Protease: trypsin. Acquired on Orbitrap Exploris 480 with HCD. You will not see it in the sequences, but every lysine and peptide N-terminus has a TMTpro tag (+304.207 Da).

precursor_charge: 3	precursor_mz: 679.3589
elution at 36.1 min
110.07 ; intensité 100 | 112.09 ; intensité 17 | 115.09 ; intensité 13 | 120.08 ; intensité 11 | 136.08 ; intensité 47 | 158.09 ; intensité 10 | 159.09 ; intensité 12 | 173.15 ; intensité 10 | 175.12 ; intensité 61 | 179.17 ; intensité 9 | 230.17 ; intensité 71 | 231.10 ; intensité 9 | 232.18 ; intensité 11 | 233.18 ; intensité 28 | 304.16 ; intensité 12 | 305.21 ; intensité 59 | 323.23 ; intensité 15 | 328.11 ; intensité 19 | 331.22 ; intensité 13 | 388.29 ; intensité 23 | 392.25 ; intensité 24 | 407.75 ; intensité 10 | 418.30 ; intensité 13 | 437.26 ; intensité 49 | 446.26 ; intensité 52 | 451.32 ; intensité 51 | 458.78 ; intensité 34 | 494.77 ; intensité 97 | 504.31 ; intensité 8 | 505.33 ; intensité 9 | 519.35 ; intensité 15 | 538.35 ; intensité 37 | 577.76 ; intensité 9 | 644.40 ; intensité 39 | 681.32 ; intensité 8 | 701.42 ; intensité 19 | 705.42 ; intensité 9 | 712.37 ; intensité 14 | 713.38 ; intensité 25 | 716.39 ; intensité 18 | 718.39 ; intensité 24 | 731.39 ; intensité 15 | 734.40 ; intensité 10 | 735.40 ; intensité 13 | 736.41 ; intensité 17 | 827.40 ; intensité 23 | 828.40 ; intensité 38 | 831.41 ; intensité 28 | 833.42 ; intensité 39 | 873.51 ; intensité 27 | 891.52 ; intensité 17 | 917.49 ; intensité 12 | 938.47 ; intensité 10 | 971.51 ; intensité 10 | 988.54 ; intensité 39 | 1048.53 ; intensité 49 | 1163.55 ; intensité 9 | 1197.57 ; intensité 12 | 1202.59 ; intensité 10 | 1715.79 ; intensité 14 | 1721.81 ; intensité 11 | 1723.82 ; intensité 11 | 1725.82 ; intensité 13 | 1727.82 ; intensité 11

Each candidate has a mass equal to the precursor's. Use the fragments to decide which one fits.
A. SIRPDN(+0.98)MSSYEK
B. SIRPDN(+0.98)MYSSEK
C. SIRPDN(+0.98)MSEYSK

C, SIRPDN(+0.98)MSEYSK. Count the b and y ions that match: 11 for A, 11 for B and 13 for C.

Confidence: confident, 99%
Labelled peaks:
- 112.09: imm R-NH3
- 136.08: imm Y
- 305.21: tag ion
- 328.11: int. PDN(+0.98)
- 331.22: b3++
- 392.25: b1
- 437.26: b5++
- 451.32: y1
- 494.77: b6++
- 505.33: b2
- 538.35: y2
- 644.40: b3-NH3
- 701.42: y3
- 873.51: b5
- 917.49: y5
- 971.51: b6-NH3
- 988.54: b6
- 1048.53: y6
- 1163.55: y7